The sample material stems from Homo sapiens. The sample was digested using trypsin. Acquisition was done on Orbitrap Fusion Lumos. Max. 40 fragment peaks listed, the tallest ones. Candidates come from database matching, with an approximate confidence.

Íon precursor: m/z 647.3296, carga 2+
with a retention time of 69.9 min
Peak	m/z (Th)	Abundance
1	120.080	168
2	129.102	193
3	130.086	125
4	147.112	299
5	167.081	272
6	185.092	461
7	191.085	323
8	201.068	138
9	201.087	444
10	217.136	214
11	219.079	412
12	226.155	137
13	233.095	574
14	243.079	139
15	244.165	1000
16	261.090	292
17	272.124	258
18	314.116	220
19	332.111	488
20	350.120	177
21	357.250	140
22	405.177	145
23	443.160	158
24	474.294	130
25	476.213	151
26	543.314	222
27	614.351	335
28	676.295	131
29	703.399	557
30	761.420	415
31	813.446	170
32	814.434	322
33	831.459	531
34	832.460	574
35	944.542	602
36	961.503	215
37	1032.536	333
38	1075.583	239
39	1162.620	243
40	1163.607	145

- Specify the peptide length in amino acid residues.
  The peptide has 11 residues.

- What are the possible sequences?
  MSMLQTQDLVK (confidence 99%)

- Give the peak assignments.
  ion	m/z
y1+	147.112
y4+	474.294
y6+	703.399
y7+	831.459
y8+	944.542
y9+	1075.583
y10+	1162.620
b2+	219.079
b3+	350.120
y1-H2O+	129.102
y1-NH3+	130.086
y7-H2O+	813.446
y7-NH3+	814.434
b2-H2O+	201.068
b3-H2O+	332.111
a2+	191.085

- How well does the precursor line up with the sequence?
  Against the calculated m/z of 647.3307, the error is -1.7 ppm.